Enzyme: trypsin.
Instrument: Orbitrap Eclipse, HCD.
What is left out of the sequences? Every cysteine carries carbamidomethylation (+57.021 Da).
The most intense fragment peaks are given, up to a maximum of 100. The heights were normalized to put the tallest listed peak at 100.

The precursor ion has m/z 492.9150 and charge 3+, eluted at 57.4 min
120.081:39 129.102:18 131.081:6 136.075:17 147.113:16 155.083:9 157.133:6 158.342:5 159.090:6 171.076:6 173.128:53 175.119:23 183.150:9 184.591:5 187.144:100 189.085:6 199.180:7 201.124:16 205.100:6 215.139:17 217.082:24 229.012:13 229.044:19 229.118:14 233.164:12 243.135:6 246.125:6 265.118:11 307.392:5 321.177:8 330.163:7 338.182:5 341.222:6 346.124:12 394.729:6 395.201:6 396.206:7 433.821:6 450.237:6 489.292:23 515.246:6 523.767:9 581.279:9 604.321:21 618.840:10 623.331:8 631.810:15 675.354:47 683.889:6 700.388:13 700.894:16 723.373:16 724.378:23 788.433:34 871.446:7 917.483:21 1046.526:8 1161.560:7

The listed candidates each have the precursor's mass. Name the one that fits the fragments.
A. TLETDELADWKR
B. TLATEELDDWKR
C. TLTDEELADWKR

TLTDEELADWKR, listed as C.

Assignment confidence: 0.99
Fragment annotation:
a2: 187.144
y5: 675.354
y6: 788.433
int(TD): 217.082
y1: 175.119
y3: 489.292
y7: 917.483
y4: 604.321
b2: 215.139
y10++: 631.810
int(TDE): 346.124
y8++: 523.767
y9++: 581.279
y8: 1046.526
int(LTD): 330.163
y9: 1161.560
int(TD-CO): 189.085
y7-H2O++: 450.237
immonium W: 159.090
y6++: 394.729
int(EL): 243.135
y8-NH3++: 515.246
y5++: 338.182